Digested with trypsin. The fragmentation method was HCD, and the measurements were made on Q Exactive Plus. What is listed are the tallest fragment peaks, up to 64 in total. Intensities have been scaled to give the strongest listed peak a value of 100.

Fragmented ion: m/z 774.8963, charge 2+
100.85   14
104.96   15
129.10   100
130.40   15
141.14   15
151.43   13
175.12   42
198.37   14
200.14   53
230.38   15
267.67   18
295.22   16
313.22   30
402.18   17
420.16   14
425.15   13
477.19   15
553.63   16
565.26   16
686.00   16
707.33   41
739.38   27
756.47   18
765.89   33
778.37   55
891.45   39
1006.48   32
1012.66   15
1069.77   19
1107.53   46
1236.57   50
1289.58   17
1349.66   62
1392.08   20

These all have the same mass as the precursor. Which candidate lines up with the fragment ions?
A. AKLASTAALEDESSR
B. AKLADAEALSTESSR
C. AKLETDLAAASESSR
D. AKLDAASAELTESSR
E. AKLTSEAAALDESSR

C, i.e. AKLETDLAAASESSR. A count of matched b and y ions gives 6 for A, 6 for B, 12 for C, 6 for D and 6 for E.

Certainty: secure, 99%
Peak identities:
mz,ion
175.12,y1
200.14,b2
295.22,b3-H2O
313.22,b3
565.26,y5
707.33,y7
739.38,y14^2+
765.89,parent-H2O^2+
778.37,y8
891.45,y9
1006.48,y10
1107.53,y11
1236.57,y12
1349.66,y13